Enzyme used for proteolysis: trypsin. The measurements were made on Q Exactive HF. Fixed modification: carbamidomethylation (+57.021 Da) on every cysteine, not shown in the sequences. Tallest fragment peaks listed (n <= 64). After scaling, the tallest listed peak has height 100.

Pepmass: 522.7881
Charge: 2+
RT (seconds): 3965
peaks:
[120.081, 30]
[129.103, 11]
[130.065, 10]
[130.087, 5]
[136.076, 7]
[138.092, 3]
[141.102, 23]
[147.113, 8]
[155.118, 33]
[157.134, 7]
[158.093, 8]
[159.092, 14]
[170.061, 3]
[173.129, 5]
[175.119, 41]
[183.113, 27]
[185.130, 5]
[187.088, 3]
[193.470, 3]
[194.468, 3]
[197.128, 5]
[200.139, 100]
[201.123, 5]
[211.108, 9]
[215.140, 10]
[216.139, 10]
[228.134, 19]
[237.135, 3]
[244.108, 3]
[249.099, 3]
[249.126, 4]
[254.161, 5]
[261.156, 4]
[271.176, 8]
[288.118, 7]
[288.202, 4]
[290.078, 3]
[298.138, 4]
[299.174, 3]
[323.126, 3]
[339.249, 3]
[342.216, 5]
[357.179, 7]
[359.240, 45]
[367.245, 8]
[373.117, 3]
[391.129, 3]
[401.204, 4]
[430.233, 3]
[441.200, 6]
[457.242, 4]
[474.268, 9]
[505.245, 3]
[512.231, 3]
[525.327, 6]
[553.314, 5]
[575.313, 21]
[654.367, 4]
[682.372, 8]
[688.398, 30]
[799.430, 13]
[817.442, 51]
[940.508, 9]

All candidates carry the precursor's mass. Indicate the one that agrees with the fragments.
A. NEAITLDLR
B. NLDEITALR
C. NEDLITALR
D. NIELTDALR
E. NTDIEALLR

D, which is NIELTDALR. Match counts for b and y ions: 2 for A, 5 for B, 3 for C, 9 for D and 2 for E.

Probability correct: 0.99
Assignments: internal AL-28 157.134; y1-17 158.093; y1 175.119; internal AL 185.130; internal LT-18 197.128; a2 200.139; b2-17 211.108; internal LT 215.140; b2 228.134; y2-17 271.176; internal TDA 288.118; y2 288.202; y3-17 342.216; b3 357.179; y3 359.240; internal LTDA 401.204; y4-17 457.242; y4 474.268; y5 575.313; y6 688.398; y7-18 799.430; y7 817.442